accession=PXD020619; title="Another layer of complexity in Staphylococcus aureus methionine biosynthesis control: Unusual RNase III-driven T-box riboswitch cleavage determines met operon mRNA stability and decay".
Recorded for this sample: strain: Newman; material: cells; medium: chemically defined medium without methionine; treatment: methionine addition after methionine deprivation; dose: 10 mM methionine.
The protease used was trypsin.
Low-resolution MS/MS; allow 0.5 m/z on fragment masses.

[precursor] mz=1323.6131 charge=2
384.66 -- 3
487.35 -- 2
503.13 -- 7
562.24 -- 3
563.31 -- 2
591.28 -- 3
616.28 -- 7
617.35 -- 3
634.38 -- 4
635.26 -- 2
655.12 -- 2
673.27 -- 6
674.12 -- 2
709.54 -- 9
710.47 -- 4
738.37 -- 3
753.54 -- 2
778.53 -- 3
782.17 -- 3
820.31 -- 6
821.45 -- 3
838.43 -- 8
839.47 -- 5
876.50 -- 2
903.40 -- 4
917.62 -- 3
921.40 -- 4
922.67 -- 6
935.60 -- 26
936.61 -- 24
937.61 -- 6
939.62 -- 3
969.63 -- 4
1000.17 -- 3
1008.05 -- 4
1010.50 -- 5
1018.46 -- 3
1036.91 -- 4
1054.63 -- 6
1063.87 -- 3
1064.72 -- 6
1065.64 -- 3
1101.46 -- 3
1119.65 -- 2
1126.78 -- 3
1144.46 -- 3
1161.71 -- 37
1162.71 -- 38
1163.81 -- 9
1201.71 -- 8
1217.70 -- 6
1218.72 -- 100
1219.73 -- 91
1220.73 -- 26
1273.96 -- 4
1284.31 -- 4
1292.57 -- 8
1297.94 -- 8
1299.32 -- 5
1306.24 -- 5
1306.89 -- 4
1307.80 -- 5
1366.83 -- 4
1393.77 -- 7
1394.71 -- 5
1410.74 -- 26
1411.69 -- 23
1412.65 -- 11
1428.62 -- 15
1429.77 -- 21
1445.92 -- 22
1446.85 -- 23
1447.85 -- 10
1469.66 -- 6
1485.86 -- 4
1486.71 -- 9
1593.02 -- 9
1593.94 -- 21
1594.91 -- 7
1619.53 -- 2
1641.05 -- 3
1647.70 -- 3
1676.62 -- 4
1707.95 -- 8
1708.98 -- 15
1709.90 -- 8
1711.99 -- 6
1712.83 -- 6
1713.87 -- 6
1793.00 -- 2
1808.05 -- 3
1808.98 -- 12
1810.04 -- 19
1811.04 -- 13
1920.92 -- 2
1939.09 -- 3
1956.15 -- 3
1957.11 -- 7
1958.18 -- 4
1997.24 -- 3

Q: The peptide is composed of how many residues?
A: 22 amino acid residues.

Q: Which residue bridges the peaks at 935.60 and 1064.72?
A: The difference is 129.12, which corresponds to glutamate (E), residue mass 129.04.

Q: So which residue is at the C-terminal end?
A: K (lysine).

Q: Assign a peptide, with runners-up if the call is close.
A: EM[Oxidation]EDLGFTDFNLGPEPEFFLFK[Label:13C(6)15N(2)]
Confidence in the match: 0.99

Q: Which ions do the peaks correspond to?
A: 709.54 y5 | 935.60 y7 +PE | 1064.72 y8 +E | 1161.71 y9 +P | 1218.72 y10 +G | 1445.92 y12 +NL | 1593.02 y13 +F | 1707.95 y14 +D | 1808.98 y15 +T | 1956.15 y16 +F | 634.38 b5 | 838.43 b7 +GF | 939.62 b8 +T | 1428.62 b12 | 1485.86 b13 +G | 917.62 y7-H2O | 1939.09 y16-NH3 | 616.28 b5-H2O | 673.27 b6-H2O | 820.31 b7-H2O | 921.40 b8-H2O | 1410.74 b12-H2O | 1920.92 b17-NH3 | 617.35 b5-H2O isotope | 674.12 b6-H2O isotope | 710.47 y5 isotope | 839.47 b7 isotope | 1065.64 y8 isotope | 1219.73 y10 isotope | 1446.85 y12 isotope

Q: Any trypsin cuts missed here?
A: No missed cleavages.

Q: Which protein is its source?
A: Glutamine synthetase (glnA, P0A040), residues 120 to 141 (other genes whose proteins hold it: 5).